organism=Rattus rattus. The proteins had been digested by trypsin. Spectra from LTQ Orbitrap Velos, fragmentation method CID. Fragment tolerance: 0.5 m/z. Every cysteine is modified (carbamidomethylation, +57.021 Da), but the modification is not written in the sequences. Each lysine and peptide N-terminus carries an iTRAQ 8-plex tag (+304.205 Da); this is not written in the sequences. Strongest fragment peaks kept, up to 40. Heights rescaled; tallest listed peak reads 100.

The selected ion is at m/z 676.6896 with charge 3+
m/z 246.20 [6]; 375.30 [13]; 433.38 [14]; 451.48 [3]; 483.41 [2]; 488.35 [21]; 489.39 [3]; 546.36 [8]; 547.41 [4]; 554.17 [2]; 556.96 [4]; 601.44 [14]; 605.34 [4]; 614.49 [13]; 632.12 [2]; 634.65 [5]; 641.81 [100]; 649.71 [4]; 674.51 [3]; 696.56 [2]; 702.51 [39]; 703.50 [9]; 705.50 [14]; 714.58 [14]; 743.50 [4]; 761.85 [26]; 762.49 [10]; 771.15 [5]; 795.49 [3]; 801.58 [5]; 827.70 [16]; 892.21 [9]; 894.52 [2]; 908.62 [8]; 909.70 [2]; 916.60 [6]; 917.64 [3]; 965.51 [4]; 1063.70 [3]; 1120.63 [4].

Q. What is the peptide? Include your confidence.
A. QLQSFGM(ox)DVTLLEAR (90%)

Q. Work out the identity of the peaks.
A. 246.20 y2 | 375.30 y3 | 433.38 b1 | 488.35 y4 | 489.39 y4 M+1 | 546.36 b2 | 547.41 b2 M+1 | 556.96 b7++ | 601.44 y5 | 605.34 b8-H2O++ | 614.49 b8++ | 634.65 y11++ | 674.51 b3 | 702.51 y6 | 703.50 y6 M+1 | 705.50 b10-H2O++ | 714.58 b10++ | 743.50 b4-H2O | 761.85 b11-H2O++ | 771.15 b11++ | 801.58 y7 | 827.70 b12++ | 892.21 b13++ | 908.62 b5 | 909.70 b5 M+1 | 916.60 y8 | 917.64 y8 M+1 | 965.51 b6 | 1063.70 y9 | 1120.63 y10

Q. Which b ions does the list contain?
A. b1, b2, b3, b5, b6, b7, b8, b10, b11, b12 and b13.